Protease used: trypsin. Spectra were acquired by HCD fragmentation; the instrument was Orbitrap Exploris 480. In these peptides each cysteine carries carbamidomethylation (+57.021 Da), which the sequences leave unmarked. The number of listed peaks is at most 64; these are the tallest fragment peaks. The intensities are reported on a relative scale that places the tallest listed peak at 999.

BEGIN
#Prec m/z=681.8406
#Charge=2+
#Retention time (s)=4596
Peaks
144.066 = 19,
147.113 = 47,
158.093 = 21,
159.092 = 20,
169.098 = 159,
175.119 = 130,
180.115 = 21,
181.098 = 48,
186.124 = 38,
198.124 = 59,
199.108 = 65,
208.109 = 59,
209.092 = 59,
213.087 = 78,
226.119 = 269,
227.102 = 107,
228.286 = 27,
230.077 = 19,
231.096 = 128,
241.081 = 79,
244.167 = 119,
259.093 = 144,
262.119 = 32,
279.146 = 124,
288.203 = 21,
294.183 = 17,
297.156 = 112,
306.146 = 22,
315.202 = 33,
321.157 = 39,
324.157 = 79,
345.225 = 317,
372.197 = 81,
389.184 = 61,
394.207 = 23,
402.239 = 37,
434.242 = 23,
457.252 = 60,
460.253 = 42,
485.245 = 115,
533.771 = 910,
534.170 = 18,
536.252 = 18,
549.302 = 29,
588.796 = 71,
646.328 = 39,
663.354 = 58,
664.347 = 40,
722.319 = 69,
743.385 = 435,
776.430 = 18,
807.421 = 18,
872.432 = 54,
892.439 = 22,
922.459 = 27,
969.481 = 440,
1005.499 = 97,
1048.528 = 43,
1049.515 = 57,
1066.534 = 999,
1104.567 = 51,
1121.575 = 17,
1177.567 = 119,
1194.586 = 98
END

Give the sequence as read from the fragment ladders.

Neutral mass 1361.667 Da (precursor m/z 681.8406, 2+).

Reading the y ions from the C-terminus, with water plus a proton (19.018) as the start:
y1 175.119: +156.101 = R
y2 288.203: +113.084 = L/I
y3 345.225: +57.022 = G
y4 460.253: +115.028 = D
y5 646.328: +186.075 = W
y6 743.385: +97.057 = P
y7 872.432: +129.047 = E
y8 969.481: +97.049 = P
y9 1066.534: +97.053 = P
y10 1194.586: +128.052 = Q
Step from the final y ion to the whole peptide (MH+): 168.09 = tentatively A + P, order unknown

b ions, from the N-terminus, starting at a proton (1.007):
b2 169.098: +168.091 = tentatively A + P, order unknown
b3 297.156: +128.058 = Q
b4 394.207: +97.051 = P

These steps get as far as [168.091]QPPEPWDGLR, leaving the gaps open. Each L may be isoleucine.

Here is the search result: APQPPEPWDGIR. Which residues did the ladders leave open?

Gap 168.091 -> AP (168.090)
Total: 1361.673 Da calculated, 1361.667 Da from the precursor.

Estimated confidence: 90%
Fragment ions: 175.119: y1 +R; 288.203: y2 +I; 345.225: y3 +G; 460.253: y4 +D; 646.328: y5 +W; 743.385: y6 +P; 372.197: y6 2+; 872.432: y7 +E; 969.481: y8 +P; 485.245: y8 2+; 1066.534: y9 +P; 533.771: y9 2+; 1194.586: y10 +Q; 169.098: b2 +AP; 297.156: b3 +Q; 394.207: b4 +P; 158.093: y1-NH3; 1048.528: y9-H2O; 1049.515: y9-NH3; 1177.567: y10-NH3; 588.796: y10-H2O 2+; 279.146: b3-H2O; 198.124: internal PQ-CO; 199.108: internal PE-CO; 209.092: internal PE-H2O; 226.119: internal PQ; 227.102: internal PE; 306.146: internal PPE-H2O; 324.157: internal PPE; 722.319: internal PPEPWD; 159.092: immonium W